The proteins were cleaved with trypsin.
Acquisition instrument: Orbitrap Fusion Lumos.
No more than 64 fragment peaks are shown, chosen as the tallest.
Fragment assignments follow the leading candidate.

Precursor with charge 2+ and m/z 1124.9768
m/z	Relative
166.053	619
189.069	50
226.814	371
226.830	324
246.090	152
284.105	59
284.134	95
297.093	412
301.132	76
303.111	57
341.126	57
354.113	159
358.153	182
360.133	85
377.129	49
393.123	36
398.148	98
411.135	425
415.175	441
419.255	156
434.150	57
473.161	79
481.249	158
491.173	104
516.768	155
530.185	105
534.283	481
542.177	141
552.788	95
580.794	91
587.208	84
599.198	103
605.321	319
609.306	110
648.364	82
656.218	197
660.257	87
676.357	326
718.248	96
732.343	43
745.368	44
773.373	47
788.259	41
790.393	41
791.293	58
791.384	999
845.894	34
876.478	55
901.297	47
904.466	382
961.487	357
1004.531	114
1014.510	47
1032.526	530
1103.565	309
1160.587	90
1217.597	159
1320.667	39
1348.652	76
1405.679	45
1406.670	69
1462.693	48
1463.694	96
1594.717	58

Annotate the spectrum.
y(1) +M[Oxidation] 166.05; y(2) +M 297.09; y(3) +G 354.11; y(4) +G 411.14; y(5) +M 542.18; y(6) +G 599.20; y(7) +G 656.22; y(10) +GGM 901.30; b(1) +[TMTpro]-N 419.26; b(2) +D 534.28; b(3) +A 605.32; b(4) +A 676.36; b(5) +D 791.38; b(6) +L 904.47; b(7) +G 961.49; b(8) +A 1032.53; b(9) +A 1103.57; b(10) +G 1160.59; b(11) +G 1217.60; b(12) +M 1348.65; b(13) +G 1405.68; b(14) +G 1462.69; y(4)-18 393.12; b(5)-18 773.37; b(8)-18 1014.51; a(4) 648.36; a(6) 876.48; a(8) 1004.53; int. GM 189.07; int. GGM 246.09; int. GGMG 303.11; int. MGGM 377.13

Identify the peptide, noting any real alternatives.
[TMTpro]-NDAADLGAAGGMGGMGGMGGMM[Oxidation]
Probability correct: 95%

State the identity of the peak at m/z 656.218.
The signal at m/z 656.218 is annotated y(7): the last 7 residues (GGMGGMM), charge 1+.

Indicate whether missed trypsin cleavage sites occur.
No site was missed.

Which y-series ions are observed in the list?
y1, y2, y3, y4, y5, y6, y7 and y10.